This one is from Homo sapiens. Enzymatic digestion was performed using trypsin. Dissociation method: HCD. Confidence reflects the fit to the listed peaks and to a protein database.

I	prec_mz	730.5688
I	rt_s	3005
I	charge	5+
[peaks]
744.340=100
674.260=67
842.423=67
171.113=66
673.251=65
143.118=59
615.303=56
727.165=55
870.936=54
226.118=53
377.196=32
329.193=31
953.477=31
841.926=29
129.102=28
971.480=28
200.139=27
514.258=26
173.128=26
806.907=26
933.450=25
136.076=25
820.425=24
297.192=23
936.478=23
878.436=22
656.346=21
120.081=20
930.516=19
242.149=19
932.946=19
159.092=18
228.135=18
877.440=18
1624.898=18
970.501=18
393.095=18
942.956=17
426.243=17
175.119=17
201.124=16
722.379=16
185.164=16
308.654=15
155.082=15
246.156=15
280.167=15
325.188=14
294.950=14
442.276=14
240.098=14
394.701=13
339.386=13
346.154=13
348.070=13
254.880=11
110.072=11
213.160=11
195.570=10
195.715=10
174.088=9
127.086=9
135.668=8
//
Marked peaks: 175.12 is y1 +R, 246.16 is y2 +A, 377.20 is y3 +M, 514.26 is y4 +H, 615.30 is y5 +T, 744.34 is y6 +E, 841.93 is y14(2+), 877.44 is y15(2+) +A, 171.11 is b2 +AV, 953.48 is b8, 932.95 is y16-H2O(2+), 933.45 is y16-NH3(2+), 143.12 is a2, 727.17 is parent-NH3(5+), 110.07 is imm H, 120.08 is imm F
Candidate sequences:
1) AVIQHFQEKVESLEQEAANERQQLVETHMAR: fairly confident, 90%
Modified residues: none
Calculated monoisotopic mass: 3647.8114 Da
Error: -1.0 ppm
Explained intensity: 36%
Organism: Homo sapiens
Measured neutral mass: 3647.808 Da
Order taken from the database: A1-V2, I3-E8, K9-E16, A18-V25